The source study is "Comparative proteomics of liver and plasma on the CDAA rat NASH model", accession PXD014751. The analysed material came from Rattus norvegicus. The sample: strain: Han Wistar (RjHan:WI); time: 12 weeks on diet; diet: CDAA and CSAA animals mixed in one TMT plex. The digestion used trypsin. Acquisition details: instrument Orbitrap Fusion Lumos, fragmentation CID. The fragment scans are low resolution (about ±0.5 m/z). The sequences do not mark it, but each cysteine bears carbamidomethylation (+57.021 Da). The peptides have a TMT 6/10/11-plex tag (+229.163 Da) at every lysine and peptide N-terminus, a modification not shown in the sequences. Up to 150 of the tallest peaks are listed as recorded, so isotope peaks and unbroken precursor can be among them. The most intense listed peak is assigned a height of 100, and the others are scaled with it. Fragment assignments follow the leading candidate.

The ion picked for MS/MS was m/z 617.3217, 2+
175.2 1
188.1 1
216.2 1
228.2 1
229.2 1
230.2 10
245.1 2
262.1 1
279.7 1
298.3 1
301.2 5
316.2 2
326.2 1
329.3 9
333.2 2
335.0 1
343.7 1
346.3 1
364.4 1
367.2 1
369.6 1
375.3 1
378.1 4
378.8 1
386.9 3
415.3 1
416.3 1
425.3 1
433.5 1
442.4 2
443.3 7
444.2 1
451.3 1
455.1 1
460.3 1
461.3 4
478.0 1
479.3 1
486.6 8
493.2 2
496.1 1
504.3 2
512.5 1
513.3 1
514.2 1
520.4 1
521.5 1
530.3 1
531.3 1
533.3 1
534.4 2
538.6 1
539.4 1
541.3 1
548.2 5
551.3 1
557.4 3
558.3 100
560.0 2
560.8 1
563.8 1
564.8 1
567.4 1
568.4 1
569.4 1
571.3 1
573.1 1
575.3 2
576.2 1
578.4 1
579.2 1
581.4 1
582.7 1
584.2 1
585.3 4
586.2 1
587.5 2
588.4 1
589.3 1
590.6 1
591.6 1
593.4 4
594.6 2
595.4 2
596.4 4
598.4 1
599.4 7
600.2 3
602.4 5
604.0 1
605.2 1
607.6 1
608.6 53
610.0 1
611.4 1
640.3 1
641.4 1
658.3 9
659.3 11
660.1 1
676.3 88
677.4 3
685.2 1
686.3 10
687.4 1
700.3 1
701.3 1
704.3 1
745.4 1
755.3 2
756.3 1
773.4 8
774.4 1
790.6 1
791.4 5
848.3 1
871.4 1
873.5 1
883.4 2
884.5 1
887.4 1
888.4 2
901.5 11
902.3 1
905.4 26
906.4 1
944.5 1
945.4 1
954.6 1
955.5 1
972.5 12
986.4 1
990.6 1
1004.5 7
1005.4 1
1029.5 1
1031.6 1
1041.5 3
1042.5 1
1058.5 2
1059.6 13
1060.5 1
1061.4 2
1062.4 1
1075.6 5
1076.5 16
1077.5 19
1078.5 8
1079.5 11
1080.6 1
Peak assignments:
461.3 y(4)
548.2 y(5) +S
676.3 y(6) +Q
791.4 y(7) +D
905.4 y(8) +N
329.3 b(1) +V
558.3 b(3) +ND
686.3 b(4) +Q
901.5 b(6) +SQ
972.5 b(7) +A
1059.6 b(8) +S
245.1 y(2)-NH3
658.3 y(6)-H2O
659.3 y(6)-NH3
888.4 y(8)-NH3
1041.5 b(8)-H2O
301.2 a(1)
608.6 prec-H2O²⁺
677.4 y(6) iso1
687.4 b(4) iso1
902.3 b(6) iso1
906.4 y(8) iso1
1060.5 b(8) iso1
Rank 1: VNDQSQASR
Confidence: 99%
PTMs: only the fixed ones
Molecular formula: C46[13C]4H85N16[15N]O19
Theoretical neutral mass: 1232.6312 Da
Precursor error: -1.9 ppm
Share of listed intensity explained: 62%
Backbone bonds with an ion: 8 of 8
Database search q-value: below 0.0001
Order not fixed by the main ion series: none